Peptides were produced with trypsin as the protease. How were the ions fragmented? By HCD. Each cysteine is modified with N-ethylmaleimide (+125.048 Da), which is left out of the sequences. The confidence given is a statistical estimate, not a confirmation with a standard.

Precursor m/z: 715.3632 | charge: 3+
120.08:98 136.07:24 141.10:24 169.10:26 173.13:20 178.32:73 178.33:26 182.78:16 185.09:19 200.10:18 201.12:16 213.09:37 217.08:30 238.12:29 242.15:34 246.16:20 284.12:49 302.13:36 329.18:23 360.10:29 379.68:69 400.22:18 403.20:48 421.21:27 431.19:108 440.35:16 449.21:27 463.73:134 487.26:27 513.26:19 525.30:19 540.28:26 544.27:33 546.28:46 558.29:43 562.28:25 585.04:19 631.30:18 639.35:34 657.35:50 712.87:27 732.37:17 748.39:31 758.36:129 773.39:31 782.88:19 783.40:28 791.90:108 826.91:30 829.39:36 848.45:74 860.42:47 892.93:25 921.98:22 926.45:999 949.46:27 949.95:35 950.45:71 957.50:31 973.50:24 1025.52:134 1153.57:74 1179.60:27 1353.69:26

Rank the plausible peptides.
ETAFLSAASLQVPAPDYHAR, 99%

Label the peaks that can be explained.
[(120.08, "imm. F"), (136.07, "imm. Y"), (141.10, "internal PA-CO"), (169.10, "internal PA"), (173.13, "internal LS-CO"), (201.12, "internal LS"), (213.09, "b2-H2O"), (242.15, "internal LQ"), (246.16, "y2"), (284.12, "b3-H2O"), (302.13, "b3"), (329.18, "internal SLQ"), (379.68, "y6(2+)"), (400.22, "internal ASLQ"), (421.21, "a4"), (431.19, "b4-H2O"), (449.21, "b4"), (463.73, "y8(2+)"), (513.26, "y9(2+)"), (544.27, "b5-H2O"), (546.28, "y4"), (562.28, "b5"), (631.30, "b6-H2O"), (712.87, "y13(2+)"), (748.39, "y14(2+)"), (758.36, "y6"), (773.39, "b8-H2O"), (791.90, "y15(2+)"), (829.39, "y7"), (848.45, "y16(2+)"), (860.42, "b9-H2O"), (921.98, "y17(2+)"), (926.45, "y8"), (949.95, "b18(2+)"), (957.50, "y18(2+)"), (973.50, "b10-H2O"), (1025.52, "y9"), (1153.57, "y10"), (1353.69, "y12")]

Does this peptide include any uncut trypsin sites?
No.

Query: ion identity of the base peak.
That peak, m/z 926.45, is y8: the last 8 residues (PAPDYHAR), charge 1+.